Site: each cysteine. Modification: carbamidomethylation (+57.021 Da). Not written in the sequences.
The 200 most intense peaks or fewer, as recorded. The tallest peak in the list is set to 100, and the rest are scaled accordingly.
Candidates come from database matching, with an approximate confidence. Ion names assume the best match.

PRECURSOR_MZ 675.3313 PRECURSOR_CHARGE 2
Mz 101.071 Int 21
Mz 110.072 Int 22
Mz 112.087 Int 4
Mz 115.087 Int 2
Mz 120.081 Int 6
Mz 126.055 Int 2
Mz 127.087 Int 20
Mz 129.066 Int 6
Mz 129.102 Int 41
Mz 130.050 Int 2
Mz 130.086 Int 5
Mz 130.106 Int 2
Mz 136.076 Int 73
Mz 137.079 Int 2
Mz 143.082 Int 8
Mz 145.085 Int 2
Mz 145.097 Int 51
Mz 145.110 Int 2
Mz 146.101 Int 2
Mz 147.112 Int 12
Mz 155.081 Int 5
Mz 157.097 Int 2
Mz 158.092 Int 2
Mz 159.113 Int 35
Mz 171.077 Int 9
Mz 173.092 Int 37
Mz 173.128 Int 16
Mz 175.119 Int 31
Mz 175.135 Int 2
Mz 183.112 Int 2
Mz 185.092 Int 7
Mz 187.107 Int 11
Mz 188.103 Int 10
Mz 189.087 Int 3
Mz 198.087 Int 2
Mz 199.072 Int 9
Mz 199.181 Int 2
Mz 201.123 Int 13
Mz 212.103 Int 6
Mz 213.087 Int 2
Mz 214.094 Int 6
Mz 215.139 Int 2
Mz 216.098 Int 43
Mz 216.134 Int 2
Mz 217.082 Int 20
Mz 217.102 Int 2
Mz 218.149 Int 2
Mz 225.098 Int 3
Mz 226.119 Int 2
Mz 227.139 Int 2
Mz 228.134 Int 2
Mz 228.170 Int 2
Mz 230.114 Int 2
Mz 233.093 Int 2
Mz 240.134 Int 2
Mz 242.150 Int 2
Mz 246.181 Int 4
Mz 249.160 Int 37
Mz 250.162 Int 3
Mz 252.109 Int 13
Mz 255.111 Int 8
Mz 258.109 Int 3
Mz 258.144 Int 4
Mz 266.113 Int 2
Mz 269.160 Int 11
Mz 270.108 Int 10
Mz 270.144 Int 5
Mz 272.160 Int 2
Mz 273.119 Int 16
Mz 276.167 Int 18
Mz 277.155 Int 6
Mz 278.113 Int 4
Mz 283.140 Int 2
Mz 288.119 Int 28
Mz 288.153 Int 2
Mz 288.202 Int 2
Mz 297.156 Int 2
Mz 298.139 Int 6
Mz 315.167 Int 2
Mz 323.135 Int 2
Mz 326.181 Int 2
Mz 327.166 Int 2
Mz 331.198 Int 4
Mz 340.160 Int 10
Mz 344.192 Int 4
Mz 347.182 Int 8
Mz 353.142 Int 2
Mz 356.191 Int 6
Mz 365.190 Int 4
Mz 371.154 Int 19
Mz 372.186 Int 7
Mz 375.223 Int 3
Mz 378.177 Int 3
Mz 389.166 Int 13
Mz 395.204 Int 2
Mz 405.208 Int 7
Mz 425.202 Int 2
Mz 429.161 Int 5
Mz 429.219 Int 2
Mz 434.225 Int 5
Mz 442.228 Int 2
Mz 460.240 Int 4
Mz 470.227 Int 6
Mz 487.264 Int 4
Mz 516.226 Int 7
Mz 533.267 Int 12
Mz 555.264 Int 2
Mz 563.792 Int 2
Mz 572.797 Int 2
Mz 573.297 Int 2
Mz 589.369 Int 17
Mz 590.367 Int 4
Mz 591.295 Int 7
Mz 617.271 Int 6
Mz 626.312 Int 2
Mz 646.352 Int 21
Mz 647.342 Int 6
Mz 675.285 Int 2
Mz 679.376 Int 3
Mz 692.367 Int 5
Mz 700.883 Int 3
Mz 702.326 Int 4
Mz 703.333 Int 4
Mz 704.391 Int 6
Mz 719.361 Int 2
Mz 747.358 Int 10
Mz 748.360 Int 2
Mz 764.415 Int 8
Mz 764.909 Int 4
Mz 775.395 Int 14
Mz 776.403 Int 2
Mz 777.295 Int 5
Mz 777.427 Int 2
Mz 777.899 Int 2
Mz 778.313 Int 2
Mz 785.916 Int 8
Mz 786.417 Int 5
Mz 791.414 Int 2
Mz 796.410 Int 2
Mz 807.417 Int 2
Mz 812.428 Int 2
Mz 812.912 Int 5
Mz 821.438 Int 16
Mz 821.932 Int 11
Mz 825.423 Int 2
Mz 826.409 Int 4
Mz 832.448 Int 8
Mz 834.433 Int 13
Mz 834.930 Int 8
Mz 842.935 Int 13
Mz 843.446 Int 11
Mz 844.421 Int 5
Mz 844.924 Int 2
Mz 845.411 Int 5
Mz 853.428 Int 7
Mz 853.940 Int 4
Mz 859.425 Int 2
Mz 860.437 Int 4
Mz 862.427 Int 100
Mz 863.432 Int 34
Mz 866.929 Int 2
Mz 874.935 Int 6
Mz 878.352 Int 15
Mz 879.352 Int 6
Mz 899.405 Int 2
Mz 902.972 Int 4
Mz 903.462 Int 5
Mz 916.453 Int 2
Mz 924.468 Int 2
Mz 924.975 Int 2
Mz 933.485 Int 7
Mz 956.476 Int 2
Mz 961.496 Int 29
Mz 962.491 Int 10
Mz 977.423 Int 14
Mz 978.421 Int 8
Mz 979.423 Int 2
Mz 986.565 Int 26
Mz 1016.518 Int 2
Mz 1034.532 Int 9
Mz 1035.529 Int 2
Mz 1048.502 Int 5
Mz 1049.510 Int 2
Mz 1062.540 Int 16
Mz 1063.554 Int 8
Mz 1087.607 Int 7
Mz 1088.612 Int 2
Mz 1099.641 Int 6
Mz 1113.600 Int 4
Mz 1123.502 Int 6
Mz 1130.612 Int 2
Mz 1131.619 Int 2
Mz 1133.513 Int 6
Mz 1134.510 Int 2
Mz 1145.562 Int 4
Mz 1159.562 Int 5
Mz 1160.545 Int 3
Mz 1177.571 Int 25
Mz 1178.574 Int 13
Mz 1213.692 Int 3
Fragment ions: y1 +R at 175.119, y2 +T at 276.167, y3 +E at 405.208, y4 +Q at 533.267, y5 +L at 646.352, y6 +E at 775.395, y7 +S at 862.427, y8 +V at 961.496, y9 +T at 1062.540, y10 +D at 1177.571, b2 +TA at 173.092, b3 +D at 288.119, b4 +T at 389.166, y1-NH3 at 158.092, y7-H2O at 844.421, y10-H2O at 1159.562, y10-NH3 at 1160.545, b2-H2O at 155.081, b3-H2O at 270.108, b4-H2O at 371.154, b5-H2O at 470.227, a2 at 145.097, int(TVS-H2O) at 270.144, int(TVS) at 288.153, imm. Q at 101.071, imm. R-NH3 at 112.087, a2 13C at 146.101, y6 13C at 776.403, y7 13C at 863.432, y10 13C at 1178.574
Best hit: TADTVSELQETR [confident]
Molecular formula: C54H92N16O24 | Calculated monoisotopic mass: 1348.6470 Da | Precursor mass error: +0.7 ppm | Share of listed intensity explained: 33% | Bonds covered: 10 of 11 | Protein: Uncharacterized protein (DPMN_186676, A0A9D4I6R0) | Residues: 368-379 | Measured neutral mass: 1348.648 Da | Order not fixed by the main ion series: T1-A2

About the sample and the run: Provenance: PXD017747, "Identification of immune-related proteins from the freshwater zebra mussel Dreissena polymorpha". Organism(s): Dreissena polymorpha. The sample was digested using trypsin. Run on Q Exactive HF.